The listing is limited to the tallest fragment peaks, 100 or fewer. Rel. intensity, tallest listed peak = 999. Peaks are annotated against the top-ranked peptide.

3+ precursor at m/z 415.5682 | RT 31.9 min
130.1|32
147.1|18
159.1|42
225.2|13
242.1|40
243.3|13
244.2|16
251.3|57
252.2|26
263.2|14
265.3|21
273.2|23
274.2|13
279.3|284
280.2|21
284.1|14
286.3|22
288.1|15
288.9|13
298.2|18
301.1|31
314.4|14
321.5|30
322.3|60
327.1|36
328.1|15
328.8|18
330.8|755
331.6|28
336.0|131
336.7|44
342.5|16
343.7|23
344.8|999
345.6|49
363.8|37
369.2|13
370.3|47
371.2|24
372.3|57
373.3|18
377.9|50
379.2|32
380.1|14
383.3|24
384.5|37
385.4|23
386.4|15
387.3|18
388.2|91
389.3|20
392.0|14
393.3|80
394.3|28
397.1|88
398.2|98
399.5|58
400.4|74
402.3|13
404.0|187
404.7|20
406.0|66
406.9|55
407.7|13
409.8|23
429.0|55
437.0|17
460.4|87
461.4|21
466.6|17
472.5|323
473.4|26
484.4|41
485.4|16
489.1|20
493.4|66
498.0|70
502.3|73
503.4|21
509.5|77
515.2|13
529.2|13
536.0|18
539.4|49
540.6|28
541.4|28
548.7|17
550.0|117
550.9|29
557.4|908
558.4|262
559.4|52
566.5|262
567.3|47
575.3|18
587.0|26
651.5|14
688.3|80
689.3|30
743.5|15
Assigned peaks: 460.4 is y4; 557.4 is y5; 279.3 is y5^2; 566.5 is y9^2; 388.2 is b3; 502.3 is b4; 688.3 is b5; 344.8 is b5^2; 550.0 is b9^2; 336.0 is b5-H2O^2; 159.1 is Imm-W; 389.3 is b3+i; 461.4 is y4+i; 503.4 is b4+i; 558.4 is y5+i; 689.3 is b5+i
Sequence: IHHNWPSLLK
Assignment confidence: confident, 99%
Mods: none
Theoretical neutral mass: 1243.6826 Da
Mass error: +0.2 ppm
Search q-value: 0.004
Protein: DNA topoisomerase 2-beta (TOP2B, Q02880)

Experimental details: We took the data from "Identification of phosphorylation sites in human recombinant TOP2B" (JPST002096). The sample is from Homo sapiens. The sample: strain: HEK293 (protein source); material: recombinant deubiquitinated TOP2B protein, gel band; treatment: none (ERK storage buffer); method: nano C18 LC-MS/MS, LTQ-Orbitrap Velos Pro, CID top-10. The protein sample was treated with trypsin for digestion. Which fragmentation method? CID. Fragment m/z values are accurate only to about 0.5.